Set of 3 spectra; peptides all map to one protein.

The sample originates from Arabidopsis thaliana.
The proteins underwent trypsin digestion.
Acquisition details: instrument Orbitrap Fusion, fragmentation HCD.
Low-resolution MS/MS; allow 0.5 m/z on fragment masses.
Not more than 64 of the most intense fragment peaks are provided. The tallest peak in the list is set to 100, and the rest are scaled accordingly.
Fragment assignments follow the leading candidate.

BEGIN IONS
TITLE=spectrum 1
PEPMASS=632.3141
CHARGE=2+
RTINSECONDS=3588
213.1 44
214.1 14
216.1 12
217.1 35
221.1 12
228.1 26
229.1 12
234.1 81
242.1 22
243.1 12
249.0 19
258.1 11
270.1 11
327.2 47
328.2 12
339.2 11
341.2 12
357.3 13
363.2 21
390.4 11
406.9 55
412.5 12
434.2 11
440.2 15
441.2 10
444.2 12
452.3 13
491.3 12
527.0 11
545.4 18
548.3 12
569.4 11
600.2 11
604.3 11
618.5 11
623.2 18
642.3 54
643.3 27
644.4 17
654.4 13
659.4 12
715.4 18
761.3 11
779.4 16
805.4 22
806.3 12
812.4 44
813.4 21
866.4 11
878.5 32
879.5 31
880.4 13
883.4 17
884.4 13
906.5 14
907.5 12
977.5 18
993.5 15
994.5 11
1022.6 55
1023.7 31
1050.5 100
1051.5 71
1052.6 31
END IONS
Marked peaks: 234.1 = y2 +TN | 452.3 = y4 +AF | 213.1 = b2 +VL | 327.2 = b3 +N | 440.2 = b4 +L | 569.4 = b5 +E | 812.4 = b8 +EGG | 883.4 = b9 +A | 216.1 = y2-H2O | 217.1 = y2-NH3 | 363.2 = y3-H2O | 434.2 = y4-H2O | 623.2 = parent-H2O 2+ | 813.4 = b8 13C
Candidate peptides: {"VLNLEEGGAFTN": 0.99}

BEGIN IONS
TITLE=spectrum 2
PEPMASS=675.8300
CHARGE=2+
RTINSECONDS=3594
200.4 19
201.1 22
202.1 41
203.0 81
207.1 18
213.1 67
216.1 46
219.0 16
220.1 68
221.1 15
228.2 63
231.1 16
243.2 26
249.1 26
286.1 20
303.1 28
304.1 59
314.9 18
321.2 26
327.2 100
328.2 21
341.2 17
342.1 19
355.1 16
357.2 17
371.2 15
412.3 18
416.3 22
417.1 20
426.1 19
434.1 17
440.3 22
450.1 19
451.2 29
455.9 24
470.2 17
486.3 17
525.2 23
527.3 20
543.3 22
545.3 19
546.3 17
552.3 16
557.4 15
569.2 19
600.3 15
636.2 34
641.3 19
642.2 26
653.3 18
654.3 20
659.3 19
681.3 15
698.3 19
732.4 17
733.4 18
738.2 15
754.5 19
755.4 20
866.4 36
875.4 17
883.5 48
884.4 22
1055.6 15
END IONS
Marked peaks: 220.1 = y2 +NS | 321.2 = y3 +T | 653.3 = y7 | 213.1 = b2 +VL | 327.2 = b3 +N | 440.3 = b4 +L | 698.3 = b6 +EE | 755.4 = b7 +G | 883.5 = b9 +GA | 202.1 = y2-H2O | 203.0 = y2-NH3 | 303.1 = y3-H2O | 304.1 = y3-NH3 | 451.2 = y4-NH3 | 552.3 = b5-NH3 | 681.3 = b6-NH3 | 866.4 = b9-NH3 | 412.3 = a4 | 884.4 = b9 13C
Candidate peptides: {"VLNLEEGGAFTNS": 0.99}

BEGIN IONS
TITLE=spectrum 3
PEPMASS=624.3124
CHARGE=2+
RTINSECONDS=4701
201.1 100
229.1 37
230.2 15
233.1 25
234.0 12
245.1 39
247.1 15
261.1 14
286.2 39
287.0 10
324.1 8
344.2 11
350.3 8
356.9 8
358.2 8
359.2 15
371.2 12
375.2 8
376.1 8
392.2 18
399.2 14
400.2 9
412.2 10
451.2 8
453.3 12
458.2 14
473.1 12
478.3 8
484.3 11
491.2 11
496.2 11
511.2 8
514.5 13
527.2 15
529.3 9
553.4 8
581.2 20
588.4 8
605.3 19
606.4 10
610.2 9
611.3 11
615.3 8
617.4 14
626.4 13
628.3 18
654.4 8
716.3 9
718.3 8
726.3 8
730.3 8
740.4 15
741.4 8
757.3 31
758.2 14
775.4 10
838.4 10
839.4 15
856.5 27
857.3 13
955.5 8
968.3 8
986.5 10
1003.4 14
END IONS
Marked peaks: 245.1 = y2 +LL | 392.2 = y3 +M[+15.9949] | 491.2 = y4 +V | 229.1 = b2 +DL | 286.2 = b3 +G | 399.2 = b4 +I | 628.3 = b6 +ND | 757.3 = b7 +E | 856.5 = b8 +V | 1003.4 = b9 +M[+15.9949] | 610.2 = b6-H2O | 611.3 = b6-NH3 | 740.4 = b7-NH3 | 838.4 = b8-H2O | 839.4 = b8-NH3 | 986.5 = b9-NH3 | 201.1 = a2 | 371.2 = a4 | 615.3 = parent-H2O 2+ | 741.4 = b7-NH3 13C | 758.2 = b7 13C | 857.3 = b8 13C
Candidate peptides: {"DLGINDEVM[+15.9949]LL": 0.99}

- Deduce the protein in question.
  Peroxiredoxin-2E, chloroplastic (PRXIIE, Q949U7).

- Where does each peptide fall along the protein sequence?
  DLGINDEVMLL (161-171), VLNLEEGGAFTN (213-224), VLNLEEGGAFTNS (213-225).

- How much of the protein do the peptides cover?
  The covered part amounts to 24 of 234 residues (10%).